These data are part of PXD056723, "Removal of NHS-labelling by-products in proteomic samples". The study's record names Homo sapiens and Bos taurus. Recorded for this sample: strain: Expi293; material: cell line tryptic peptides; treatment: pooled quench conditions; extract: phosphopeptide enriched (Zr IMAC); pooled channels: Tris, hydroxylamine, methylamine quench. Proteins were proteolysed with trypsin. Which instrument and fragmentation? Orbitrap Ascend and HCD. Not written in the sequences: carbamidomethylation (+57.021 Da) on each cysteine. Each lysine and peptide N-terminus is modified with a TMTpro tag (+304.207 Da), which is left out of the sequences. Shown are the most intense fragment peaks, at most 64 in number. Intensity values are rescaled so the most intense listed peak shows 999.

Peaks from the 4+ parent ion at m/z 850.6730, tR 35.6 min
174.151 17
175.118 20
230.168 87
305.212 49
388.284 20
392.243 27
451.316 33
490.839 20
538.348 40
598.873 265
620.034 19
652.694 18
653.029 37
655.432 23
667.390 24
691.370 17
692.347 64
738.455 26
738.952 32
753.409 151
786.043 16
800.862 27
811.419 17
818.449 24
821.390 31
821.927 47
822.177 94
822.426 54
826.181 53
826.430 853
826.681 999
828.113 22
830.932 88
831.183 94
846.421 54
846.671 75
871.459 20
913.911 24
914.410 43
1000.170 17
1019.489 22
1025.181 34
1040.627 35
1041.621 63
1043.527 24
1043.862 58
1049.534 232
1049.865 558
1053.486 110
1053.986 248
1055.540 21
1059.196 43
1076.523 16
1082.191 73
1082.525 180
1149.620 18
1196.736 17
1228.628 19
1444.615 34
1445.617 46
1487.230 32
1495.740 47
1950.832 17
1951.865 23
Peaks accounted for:
y1: 451.316
y2: 538.348
y3: 667.390
y5: 1196.736
y5^2: 598.873
y11^3: 652.694
b1: 392.243
b4: 692.347
b5: 821.390
b12: 1444.615
b13^2: 800.862
b15^2: 913.911
y8-H3PO4^2: 738.455
b18-H3PO4^2: 1053.486
precursor-H3PO4^4: 826.181
precursor-NH3^4: 846.421
cleaved tag: 305.212
y11^3 iso1: 653.029
y8-H3PO4^2 iso1: 738.952
precursor-NH3^4 iso1: 846.671
b15^2 iso1: 914.410
b18-H3PO4^2 iso1: 1053.986
b12 iso1: 1445.617
Leading candidate: SQGDEAGGHGEDRPEPLS(ph)PKESK
Match probability: 90%
Calculated monoisotopic mass: 3398.6925 Da
Precursor error: -8.7 ppm
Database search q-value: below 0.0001
Protein: Opioid growth factor receptor (OGFR, Q9NZT2)
Observed mass: 3398.663 Da
Order not fixed by the main ion series: Q2-D4, A6-D12, P14-E15, P16-S18, P19-K20